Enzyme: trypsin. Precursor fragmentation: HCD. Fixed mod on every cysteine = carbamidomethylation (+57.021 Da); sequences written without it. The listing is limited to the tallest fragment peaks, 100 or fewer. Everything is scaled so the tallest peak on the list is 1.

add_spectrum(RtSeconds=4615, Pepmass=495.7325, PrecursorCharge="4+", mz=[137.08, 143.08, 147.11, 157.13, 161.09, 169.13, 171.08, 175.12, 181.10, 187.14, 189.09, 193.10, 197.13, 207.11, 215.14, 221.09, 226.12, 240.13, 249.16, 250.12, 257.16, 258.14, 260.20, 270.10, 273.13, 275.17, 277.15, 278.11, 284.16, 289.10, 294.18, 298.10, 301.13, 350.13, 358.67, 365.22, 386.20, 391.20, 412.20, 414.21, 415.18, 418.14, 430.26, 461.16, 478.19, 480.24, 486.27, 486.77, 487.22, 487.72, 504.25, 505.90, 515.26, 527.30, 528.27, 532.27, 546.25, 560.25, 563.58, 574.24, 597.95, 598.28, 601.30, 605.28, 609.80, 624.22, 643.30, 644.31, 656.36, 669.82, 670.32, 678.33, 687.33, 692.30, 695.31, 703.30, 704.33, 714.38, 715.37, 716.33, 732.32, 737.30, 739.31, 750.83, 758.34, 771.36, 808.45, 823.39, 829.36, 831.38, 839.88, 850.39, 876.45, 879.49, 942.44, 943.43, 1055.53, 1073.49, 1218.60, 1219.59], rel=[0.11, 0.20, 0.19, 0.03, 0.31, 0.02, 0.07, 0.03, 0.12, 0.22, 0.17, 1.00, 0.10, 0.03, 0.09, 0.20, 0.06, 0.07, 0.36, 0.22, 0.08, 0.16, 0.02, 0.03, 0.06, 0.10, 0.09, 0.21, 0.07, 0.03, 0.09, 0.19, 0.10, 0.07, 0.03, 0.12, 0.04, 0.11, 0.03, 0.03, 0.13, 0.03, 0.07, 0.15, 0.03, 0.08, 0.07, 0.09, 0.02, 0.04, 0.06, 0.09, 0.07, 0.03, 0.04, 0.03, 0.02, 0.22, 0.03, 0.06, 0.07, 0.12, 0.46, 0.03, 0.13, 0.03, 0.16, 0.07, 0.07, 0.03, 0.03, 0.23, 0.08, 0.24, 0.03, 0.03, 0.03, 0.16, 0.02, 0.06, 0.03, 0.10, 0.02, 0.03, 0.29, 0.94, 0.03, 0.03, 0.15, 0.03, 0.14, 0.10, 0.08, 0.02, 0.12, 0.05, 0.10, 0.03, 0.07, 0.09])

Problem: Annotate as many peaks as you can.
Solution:
147.11 y1
161.09 a2
171.08 b2-H2O
189.09 b2
257.16 y2-H2O
258.14 y2-NH3
275.17 y2
284.16 b3-H2O
386.20 y3-H2O
414.21 int. HYL
415.18 y6^2+
418.14 int. CQE
461.16 int. YCH
505.90 y11^3+
528.27 y8^2+
532.27 y4
560.25 y12^3+
574.24 int. LYCH
597.95 y13^3+
598.28 y13^3+ isotope
609.80 y9^2+
624.22 int. YCHY
669.82 y10-NH3^2+
670.32 y10-NH3^2+ isotope
678.33 y10^2+
692.30 y5
758.34 y11^2+
829.36 y6
839.88 y12^2+
942.44 y7
1055.53 y8
1218.60 y9
1219.59 y9 isotope

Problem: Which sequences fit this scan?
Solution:
  STLYCHYLLHCQEQK (prob. 99%)

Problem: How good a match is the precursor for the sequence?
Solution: Using the theoretical m/z of 495.7330, one obtains an error of -1.0 ppm.

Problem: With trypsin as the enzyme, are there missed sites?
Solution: It has none.

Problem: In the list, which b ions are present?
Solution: b2.

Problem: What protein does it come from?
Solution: MHC class II regulatory factor RFX1 (RFX1, P22670), residues 457 to 471.